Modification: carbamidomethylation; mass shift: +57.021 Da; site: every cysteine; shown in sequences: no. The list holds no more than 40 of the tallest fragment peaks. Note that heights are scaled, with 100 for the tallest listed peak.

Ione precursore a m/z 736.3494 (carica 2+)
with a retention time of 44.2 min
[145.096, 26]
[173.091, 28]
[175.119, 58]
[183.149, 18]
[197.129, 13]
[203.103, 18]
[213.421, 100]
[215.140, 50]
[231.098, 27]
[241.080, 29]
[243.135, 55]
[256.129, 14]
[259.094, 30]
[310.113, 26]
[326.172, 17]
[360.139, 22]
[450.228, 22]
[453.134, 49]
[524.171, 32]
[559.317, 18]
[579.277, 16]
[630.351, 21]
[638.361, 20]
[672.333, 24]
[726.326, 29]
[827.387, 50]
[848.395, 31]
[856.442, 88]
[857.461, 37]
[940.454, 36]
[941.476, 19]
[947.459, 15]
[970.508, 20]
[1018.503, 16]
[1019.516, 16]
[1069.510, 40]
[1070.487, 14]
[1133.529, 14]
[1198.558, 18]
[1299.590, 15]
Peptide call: TATEELTFESTSR (prob. 0.99)
Modified residues: none
Elemental formula: C61H98N16O26
Precursor error: +0.3 ppm
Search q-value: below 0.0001
From protein: 4,5:9,10-diseco-3-hydroxy-5,9,17-trioxoandrosta-1(10),2-diene-4-oate hydrolase (hsaD, P9WNH5)
Position in protein: 2-14
Protein's organism: Mycobacterium tuberculosis
Annotated peaks:
  145.096 a2
  173.091 b2
  175.119 y1
  256.129 b3-H2O
  360.139 TEE internal
  450.228 y4
  579.277 y5
  827.387 y7
  1069.510 y9
  1198.558 y10
  1299.590 y11

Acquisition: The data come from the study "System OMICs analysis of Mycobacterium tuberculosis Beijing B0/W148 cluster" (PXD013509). Derived from Mycobacterium tuberculosis. Recorded for this sample: material: cells; medium: Middlebrook 7H9 with OADC; extract: whole-cell lysate, in-gel trypsin digest. Digested with trypsin. The instrument in this experiment was Q Exactive.